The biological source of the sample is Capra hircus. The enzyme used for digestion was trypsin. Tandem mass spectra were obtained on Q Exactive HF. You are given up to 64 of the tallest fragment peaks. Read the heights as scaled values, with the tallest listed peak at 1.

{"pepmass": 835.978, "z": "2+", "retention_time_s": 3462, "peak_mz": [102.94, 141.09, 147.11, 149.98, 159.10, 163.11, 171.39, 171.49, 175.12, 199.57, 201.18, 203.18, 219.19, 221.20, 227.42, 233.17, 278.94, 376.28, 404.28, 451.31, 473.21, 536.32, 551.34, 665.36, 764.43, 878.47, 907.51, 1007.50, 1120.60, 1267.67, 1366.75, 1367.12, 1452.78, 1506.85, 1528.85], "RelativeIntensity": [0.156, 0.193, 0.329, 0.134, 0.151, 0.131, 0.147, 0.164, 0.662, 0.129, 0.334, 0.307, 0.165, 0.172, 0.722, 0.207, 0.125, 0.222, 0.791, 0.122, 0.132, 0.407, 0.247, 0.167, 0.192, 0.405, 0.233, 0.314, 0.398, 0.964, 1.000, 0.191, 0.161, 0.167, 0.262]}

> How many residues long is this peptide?
It contains 11 residues.

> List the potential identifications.
[iTRAQ8plex]-VFLENVETFIR - 0.90

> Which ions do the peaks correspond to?
1267.67 y10; 404.28 b1; 175.12 y1; 536.32 y4; 878.47 y7; 1120.60 y9; 1007.50 y8; 551.34 b2; 907.51 b5; 376.28 a1; 764.43 y6; 665.36 y5

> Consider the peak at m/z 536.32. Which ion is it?
The peak at m/z 536.32 is the ion y4, which here means the last 4 residues (TFIR), charge 1+.

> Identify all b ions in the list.
b1, b2 and b5.

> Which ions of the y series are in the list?
y1, y4, y5, y6, y7, y8, y9 and y10.

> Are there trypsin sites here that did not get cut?
There are none.